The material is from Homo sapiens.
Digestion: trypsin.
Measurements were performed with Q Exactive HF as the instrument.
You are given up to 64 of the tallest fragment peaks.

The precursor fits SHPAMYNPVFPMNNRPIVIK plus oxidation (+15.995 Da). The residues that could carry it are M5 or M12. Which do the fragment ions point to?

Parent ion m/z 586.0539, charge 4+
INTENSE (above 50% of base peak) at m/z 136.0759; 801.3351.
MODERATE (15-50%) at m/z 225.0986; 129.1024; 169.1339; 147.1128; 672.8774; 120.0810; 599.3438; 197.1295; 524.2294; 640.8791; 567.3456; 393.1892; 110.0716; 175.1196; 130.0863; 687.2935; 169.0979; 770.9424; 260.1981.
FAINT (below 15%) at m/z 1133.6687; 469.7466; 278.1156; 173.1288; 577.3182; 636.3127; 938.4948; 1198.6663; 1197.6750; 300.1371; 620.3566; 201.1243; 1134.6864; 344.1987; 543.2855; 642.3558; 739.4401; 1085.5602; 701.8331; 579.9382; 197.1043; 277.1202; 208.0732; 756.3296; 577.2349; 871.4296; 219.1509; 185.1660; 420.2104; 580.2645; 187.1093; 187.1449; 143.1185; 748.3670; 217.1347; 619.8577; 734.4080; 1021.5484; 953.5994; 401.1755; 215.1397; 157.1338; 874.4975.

Agreement with y10^2+ at 599.3438, y11^2+ at 672.8774 and b7 at 801.3351 is found for M12 but not for M5. M12 is the modified position, so the peptide reads SHPAMYNPVFPM(ox)NNRPIVIK.

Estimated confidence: 0.99
Assigned peaks: y1 at 147.1128 | y2 at 260.1981 | y8 at 953.5994 | y10 at 1197.6750 | y10^2+ at 599.3438 | y11^2+ at 672.8774 | y13^2+ at 770.9424 | b2 at 225.0986 | b4 at 393.1892 | b5 at 524.2294 | b6 at 687.2935 | b7 at 801.3351 | b7^2+ at 401.1755 | y1-H2O at 129.1024 | y1-NH3 at 130.0863 | y10-CH4SO^2+ at 567.3456 | y11-CH4SO^2+ at 640.8791 | a2 at 197.1043 | PA internal at 169.0979 | PV-CO internal at 169.1339 | PV internal at 197.1295 | YN internal at 278.1156 | PAM internal at 300.1371 | PVF internal at 344.1987 | imm. H at 110.0716 | imm. F at 120.0810 | imm. Y at 136.0759